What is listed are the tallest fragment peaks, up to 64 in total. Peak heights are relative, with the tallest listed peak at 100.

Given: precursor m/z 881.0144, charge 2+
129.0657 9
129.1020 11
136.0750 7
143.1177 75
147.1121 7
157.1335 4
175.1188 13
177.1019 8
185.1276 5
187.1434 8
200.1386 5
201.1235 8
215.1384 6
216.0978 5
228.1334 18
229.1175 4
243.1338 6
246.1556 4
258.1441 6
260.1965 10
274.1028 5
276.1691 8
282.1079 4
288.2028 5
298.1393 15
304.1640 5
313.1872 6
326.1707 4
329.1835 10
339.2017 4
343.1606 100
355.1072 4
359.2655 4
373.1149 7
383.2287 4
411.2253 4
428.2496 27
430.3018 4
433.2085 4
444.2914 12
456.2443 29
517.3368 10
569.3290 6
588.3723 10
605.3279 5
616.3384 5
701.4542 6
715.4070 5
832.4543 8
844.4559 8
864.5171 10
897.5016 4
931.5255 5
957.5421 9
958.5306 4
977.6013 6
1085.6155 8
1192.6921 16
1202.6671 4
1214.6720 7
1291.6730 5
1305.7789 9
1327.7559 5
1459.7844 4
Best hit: [+57.0215]-LGDILSQLYLASAVLK
Estimated confidence: moderate
Alternative assignments: none
What each peak is:
343.1606	b(3)
143.1177	a(1)
456.2443	b(4)
428.2496	a(4)
228.1334	b(2)
1192.6921	y(11)
129.1020	y(1)-H2O
864.5171	y(8)
260.1965	y(2)
329.1835	internal LSQ
588.3723	y(6)
517.3368	y(5)
1305.7789	y(12)
201.1235	internal LS
136.0750	immonium Y
147.1121	y(1)
977.6013	y(9)
569.3290	b(5)
258.1441	internal SAV
701.4542	y(7)
200.1386	a(2)
216.0978	internal SQ
185.1276	internal LA
157.1335	internal LA-CO
229.1175	internal DI
430.3018	y(4)
359.2655	y(3)
897.5016	b(8)

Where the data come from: Organism of origin: Escherichia coli. Peptides were produced with trypsin as the protease. The instrument was Q Exactive, and the fragmentation method was HCD.